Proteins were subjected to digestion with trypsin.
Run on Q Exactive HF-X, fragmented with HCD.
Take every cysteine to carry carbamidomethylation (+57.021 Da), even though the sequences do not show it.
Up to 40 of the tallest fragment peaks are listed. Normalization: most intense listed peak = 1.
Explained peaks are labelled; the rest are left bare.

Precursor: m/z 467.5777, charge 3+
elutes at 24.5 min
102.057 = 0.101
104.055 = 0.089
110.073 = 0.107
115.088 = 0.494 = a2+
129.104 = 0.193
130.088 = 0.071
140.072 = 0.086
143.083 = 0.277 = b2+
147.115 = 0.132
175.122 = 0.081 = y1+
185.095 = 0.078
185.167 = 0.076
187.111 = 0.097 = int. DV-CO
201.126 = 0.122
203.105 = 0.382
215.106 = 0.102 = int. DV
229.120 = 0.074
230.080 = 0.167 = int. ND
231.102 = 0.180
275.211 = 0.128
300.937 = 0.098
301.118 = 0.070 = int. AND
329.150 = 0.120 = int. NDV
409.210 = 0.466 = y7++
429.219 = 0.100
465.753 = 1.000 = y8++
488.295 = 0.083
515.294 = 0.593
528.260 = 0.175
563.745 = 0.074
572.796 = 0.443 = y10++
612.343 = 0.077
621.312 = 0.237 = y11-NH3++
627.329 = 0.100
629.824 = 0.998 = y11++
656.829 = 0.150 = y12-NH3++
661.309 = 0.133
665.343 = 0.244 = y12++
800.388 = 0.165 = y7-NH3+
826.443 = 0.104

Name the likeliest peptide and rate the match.
AANDVIGNNSNRR (99%)

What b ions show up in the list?
b2.